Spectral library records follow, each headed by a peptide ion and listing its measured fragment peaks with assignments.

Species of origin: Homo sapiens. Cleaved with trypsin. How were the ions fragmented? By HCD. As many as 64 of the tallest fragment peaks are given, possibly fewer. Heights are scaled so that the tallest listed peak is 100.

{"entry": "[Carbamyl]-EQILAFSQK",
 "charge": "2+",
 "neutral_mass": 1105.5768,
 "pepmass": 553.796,
 "mz": [84.045,84.081,86.097,101.071,102.055,110.072,120.081,129.066,129.102,130.087,136.075,145.061,147.077,147.113,157.134,159.113,171.149,172.071,173.056,175.119,185.129,190.082,196.144,197.128,199.181,214.154,216.097,219.113,227.175,240.098,240.134,242.149,244.166,257.161,258.108,258.143,273.119,275.171,283.104,284.088,296.197,298.211,301.114,301.148,309.156,327.168,332.195,338.207,352.153,362.202,369.179,386.201,414.198,458.763,492.250,509.270,527.278,547.284,580.309,606.298,693.392,769.354,806.474,882.444],
 "intensity": [43,15,94,100,43,8,26,16,31,16,8,31,4,26,3,4,4,3,77,4,4,17,4,5,14,13,19,9,15,26,5,4,17,15,13,19,9,12,10,14,3,4,93,3,4,4,7,8,3,53,3,3,30,8,3,43,4,4,54,4,63,4,26,8],
 "label": ["immonium E-H2O","immonium K-NH3","immonium L/I","immonium Q","immonium E","","immonium F","","y1-H2O","y1-NH3","","a1","","y1","LA-CO internal","","","","b1","","LA internal","","","","IL-CO internal","QI-CO internal","SQ internal","AF internal","IL internal","","","QI internal","","y2-H2O","","y2-NH3","a2","y2","b2-H2O","b2-NH3","","ILA internal","b2","","","","LAF internal","","","y3","","a3","b3","y8-H2O 2+","y4-NH3","y4","b4","","y5","","y6","","y7",""]}
Confidence in the match: 0.99